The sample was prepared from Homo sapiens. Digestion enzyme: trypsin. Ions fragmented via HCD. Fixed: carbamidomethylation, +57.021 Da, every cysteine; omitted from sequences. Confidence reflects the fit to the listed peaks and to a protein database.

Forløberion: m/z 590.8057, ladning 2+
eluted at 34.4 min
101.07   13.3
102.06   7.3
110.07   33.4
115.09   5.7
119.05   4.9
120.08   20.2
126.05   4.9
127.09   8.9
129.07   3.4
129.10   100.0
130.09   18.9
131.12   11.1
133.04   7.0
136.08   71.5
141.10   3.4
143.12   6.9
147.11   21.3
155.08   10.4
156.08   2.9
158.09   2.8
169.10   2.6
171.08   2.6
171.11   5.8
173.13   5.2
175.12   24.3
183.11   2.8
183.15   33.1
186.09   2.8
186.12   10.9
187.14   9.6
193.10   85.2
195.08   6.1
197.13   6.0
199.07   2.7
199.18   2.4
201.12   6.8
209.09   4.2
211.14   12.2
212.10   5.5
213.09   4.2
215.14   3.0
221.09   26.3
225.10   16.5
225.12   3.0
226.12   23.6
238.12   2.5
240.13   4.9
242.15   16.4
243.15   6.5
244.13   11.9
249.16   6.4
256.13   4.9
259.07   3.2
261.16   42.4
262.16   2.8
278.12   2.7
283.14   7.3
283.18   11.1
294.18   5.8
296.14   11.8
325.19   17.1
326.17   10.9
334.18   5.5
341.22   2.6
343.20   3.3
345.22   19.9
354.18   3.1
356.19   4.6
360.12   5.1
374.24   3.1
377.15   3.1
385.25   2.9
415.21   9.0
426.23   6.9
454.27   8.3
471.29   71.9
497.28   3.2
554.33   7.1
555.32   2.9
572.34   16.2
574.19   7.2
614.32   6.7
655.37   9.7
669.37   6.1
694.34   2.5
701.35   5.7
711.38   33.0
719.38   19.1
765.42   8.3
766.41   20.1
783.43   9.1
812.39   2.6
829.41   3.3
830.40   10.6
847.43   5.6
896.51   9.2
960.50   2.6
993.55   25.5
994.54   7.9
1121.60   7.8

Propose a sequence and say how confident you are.
GYIQM[+15.9949]TPLNK (99%)

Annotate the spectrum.
101.07: immonium Q, 129.10: y1-H2O, 130.09: y1-NH3, 136.08: immonium Y, 147.11: y1, 193.10: a2, 221.09: b2, 243.15: y2-H2O, 244.13: y2-NH3, 261.16: y2, 325.19: PLN internal, 334.18: b3, 374.24: y3, 377.15: QM[+15.9949]T internal, 415.21: y7-H2O++, 426.23: TPLN internal, 454.27: y4-NH3, 471.29: y4, 554.33: y5-H2O, 572.34: y5, 655.37: y6-CH4SO, 719.38: y6, 830.40: y7-NH3, 847.43: y7

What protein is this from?
Multidrug resistance-associated protein 1 (ABCC1, P33527), residues 63 to 72.